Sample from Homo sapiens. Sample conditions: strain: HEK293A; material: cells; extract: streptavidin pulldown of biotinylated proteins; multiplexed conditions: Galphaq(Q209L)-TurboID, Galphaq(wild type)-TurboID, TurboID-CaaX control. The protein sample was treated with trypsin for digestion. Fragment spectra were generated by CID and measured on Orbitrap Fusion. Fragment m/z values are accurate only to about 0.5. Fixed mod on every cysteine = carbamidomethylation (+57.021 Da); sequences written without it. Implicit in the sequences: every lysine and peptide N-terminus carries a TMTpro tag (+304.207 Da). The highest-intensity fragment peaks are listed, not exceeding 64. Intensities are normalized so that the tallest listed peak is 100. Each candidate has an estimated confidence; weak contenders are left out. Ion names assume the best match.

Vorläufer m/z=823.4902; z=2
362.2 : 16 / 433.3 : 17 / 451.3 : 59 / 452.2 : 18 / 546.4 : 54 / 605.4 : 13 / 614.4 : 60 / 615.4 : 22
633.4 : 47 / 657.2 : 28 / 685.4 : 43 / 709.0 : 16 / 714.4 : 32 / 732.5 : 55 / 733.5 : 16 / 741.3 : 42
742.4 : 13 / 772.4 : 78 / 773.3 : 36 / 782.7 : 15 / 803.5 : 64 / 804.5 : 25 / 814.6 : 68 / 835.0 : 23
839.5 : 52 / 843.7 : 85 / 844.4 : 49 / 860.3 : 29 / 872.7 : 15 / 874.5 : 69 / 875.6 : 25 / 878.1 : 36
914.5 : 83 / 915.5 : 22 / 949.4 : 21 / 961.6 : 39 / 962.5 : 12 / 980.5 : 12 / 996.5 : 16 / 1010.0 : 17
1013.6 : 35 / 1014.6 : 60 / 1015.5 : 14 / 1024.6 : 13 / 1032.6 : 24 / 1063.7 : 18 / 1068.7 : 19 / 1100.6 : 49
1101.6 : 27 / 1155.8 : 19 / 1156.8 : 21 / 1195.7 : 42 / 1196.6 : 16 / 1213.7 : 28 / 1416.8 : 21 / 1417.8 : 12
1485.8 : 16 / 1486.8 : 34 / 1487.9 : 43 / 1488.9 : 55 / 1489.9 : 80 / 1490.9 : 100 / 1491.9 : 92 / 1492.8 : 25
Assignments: 451.3 y1, 614.4 y2, 685.4 y3, 772.4 y4, 843.7 y5, 914.5 y6, 1013.6 y7, 1100.6 y8, 1213.7 y9, 362.2 b1, 433.3 b2, 546.4 b3, 633.4 b4, 732.5 b5, 803.5 b6, 874.5 b7, 961.6 b8, 1032.6 b9, 1195.7 b10, 996.5 y7-NH3, 1014.6 b9-H2O, 605.4 a4, 814.6 parent-H2O^2+, 452.2 y1 iso1, 733.5 b5 iso1, 773.3 y4 iso1, 804.5 b6 iso1, 875.6 b7 iso1, 915.5 y6 iso1, 962.5 b8 iso1, 1015.5 b9-H2O iso1, 1101.6 y8 iso1
Sequence: GALSVAASAYK
Probability correct: 99%
Close rivals: none
Elemental formula: C62[13C]14H126N14[15N]4O21; Monoisotopic mass: 1644.9696 Da; Mass error: -2.3 ppm; Matched intensity: 56%; Source protein: Next to BRCA1 gene 1 protein (NBR1, Q14596); Location: 888-898; Taxon: Homo sapiens; Stretches of unproven order: none